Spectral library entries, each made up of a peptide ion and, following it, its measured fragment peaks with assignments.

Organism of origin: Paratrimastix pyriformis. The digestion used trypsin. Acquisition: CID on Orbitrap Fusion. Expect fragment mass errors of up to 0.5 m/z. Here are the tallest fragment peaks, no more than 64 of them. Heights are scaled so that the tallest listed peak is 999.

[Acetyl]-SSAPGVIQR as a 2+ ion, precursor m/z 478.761
[175.23,58] [y1+]
[181.09,53]
[199.13,61] [b2-H2O+]
[230.25,66]
[242.15,53]
[270.17,242] [b3-H2O+]
[272.23,51]
[288.22,333] [b3+]
[303.34,55] [y2+]
[335.25,524] [y6++]
[370.76,36]
[372.63,42]
[376.35,77]
[393.50,81]
[401.32,71]
[408.68,37]
[412.30,37]
[414.33,150] [y8++]
[416.35,171] [y3+]
[429.96,50]
[433.13,46]
[437.56,45]
[438.45,37]
[442.76,127]
[446.08,50]
[446.87,466]
[450.39,48]
[451.95,56]
[452.65,41]
[455.85,41]
[457.91,389]
[460.72,361]
[461.72,39]
[462.73,73]
[464.50,72]
[466.57,52]
[467.69,230]
[468.66,45]
[469.77,360] [precursor-H2O++]
[471.55,52]
[472.79,386]
[506.48,38]
[515.27,52] [y4+]
[529.05,78]
[537.75,35]
[541.19,143] [b6+]
[556.26,116]
[560.13,44]
[566.22,35]
[572.20,45]
[585.52,108]
[587.98,47]
[608.44,43]
[638.49,145]
[639.38,47]
[640.29,41]
[654.27,76] [b7+]
[669.34,999] [y6+]
[670.37,64] [y6+ isotope]
[685.31,100]
[782.44,55] [b8+]
[801.34,67]
[827.69,83] [y8+]
[828.57,134]
Probability correct: 0.99

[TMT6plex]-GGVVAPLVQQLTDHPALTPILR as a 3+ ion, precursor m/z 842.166
[356.00,109]
[443.25,109] [b3+]
[461.82,72] [b8++]
[498.35,182] [y4+]
[499.31,65] [y4+ isotope]
[500.62,216]
[509.73,89]
[542.35,233] [b4+]
[543.29,59] [b4+ isotope]
[566.49,73]
[590.01,134] [b10++]
[599.34,169] [y5+]
[613.42,630] [b5+]
[614.44,162] [b5+ isotope]
[617.35,57] [y11++]
[646.62,77] [b11++]
[674.15,110] [y12++]
[697.70,56]
[712.79,61]
[729.68,96]
[783.50,88] [y7+]
[793.45,101]
[802.25,62] [y14++]
[808.84,148]
[809.51,172]
[821.29,98]
[823.49,847] [b7+]
[824.93,62]
[825.74,54]
[827.72,106]
[830.66,155]
[836.22,62] [precursor-H2O+++]
[880.56,999] [y8+]
[881.57,696] [y8+ isotope]
[882.85,59]
[907.31,117] [b16++]
[922.58,321] [b8+]
[923.63,167] [b8+ isotope]
[949.77,56]
[957.22,95]
[963.89,243] [b17++]
[992.56,95] [y18++]
[1005.45,245]
[1014.53,166] [b18++]
[1017.73,279] [y9+]
[1018.69,142] [y9+ isotope]
[1042.12,91]
[1050.68,160] [b9+]
[1051.53,74] [b9+ isotope]
[1119.68,115]
[1132.70,137] [y10+]
[1133.64,84] [y10+ isotope]
[1175.70,78] [b21++]
[1176.48,157]
[1178.74,75] [b10+]
[1179.81,86]
[1186.05,59]
[1233.78,173] [y11+]
[1234.74,186]
[1292.86,93]
[1346.90,73] [y12+]
[1348.03,101]
[1508.00,259] [b13+]
[1508.95,139] [b13+ isotope]
Probability correct: 0.99

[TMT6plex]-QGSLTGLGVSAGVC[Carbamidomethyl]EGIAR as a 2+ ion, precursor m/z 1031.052
[358.33,250] [b1+]
[416.35,264] [y4+]
[502.35,260] [b3+]
[503.20,127]
[615.38,280] [b4+]
[616.46,157]
[688.45,115] [a5+]
[705.23,111]
[716.40,436] [b5+]
[717.43,160] [b5+ isotope]
[773.42,406] [b6+]
[774.55,163] [b6+ isotope]
[858.45,226]
[861.37,193] [y8+]
[862.40,245]
[886.55,502] [b7+]
[887.56,278] [b7+ isotope]
[932.52,163] [y9+]
[933.51,115] [y9+ isotope]
[943.55,356] [b8+]
[944.66,349]
[967.67,138]
[976.80,111]
[985.81,240]
[1009.67,160]
[1010.53,111]
[1013.54,265]
[1014.66,143]
[1016.59,114]
[1019.60,473] [y10+]
[1020.46,244] [y10+ isotope]
[1021.15,159]
[1022.66,999]
[1023.52,144]
[1042.66,235] [b9+]
[1043.79,244]
[1119.74,130]
[1129.72,165] [b10+]
[1130.80,124] [b10+ isotope]
[1175.71,511] [y12+]
[1176.70,679]
[1201.63,240]
[1258.97,141]
[1288.97,137]
[1289.83,161]
[1345.92,458] [y14+]
[1346.83,482] [y14+ isotope]
[1357.04,116]
[1357.93,220]
[1446.80,355] [y15+]
[1447.85,654]
[1559.83,115] [y16+]
[1560.81,168]
[1645.98,122] [b15+]
[1646.90,209] [y17+]
[1704.03,237] [y18+]
[1705.03,440]
[1833.10,122]
[1888.12,184]
[1903.11,116]
[1904.25,347]
[1905.09,233]
[1906.09,152]
[1907.23,175]
Probability correct: 0.99

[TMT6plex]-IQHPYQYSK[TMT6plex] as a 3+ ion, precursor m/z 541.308
[230.30,36]
[233.11,84]
[234.06,15]
[247.23,14]
[261.18,81]
[290.97,16]
[304.91,89] [b3++]
[343.36,23] [b1+]
[353.26,39] [b4++]
[353.96,20]
[360.19,17]
[360.98,20]
[368.84,87] [y4-H2O++]
[376.30,84] [y1+]
[377.56,35]
[389.27,140]
[390.22,33]
[420.96,468]
[434.96,377] [b5++]
[435.89,15]
[443.38,31] [a2+]
[459.22,24] [y5++]
[462.68,22]
[463.34,276] [y2+]
[464.35,72] [y2+ isotope]
[471.31,94] [b2+]
[472.24,31] [b2+ isotope]
[485.02,80]
[499.06,693] [b6++]
[508.00,999] [y6++]
[509.53,368]
[510.49,21]
[511.36,19]
[517.03,19]
[520.49,39]
[526.17,17]
[532.65,26]
[534.79,34]
[535.72,229]
[552.04,30]
[564.27,26]
[566.25,56]
[567.03,22]
[580.60,267] [b7++]
[607.25,21]
[608.32,874] [b3+]
[609.38,213]
[610.49,32]
[615.06,48]
[624.12,29]
[626.38,433] [y3+]
[627.42,131] [y3+ isotope]
[639.54,21]
[733.08,32]
[734.21,56]
[736.43,18]
[737.32,50]
[738.37,25]
[754.42,355] [y4+]
[755.50,137] [y4+ isotope]
[868.45,37] [b5+]
[869.40,14] [b5+ isotope]
[917.55,50] [y5+]
[918.60,25] [y5+ isotope]
Probability correct: 0.99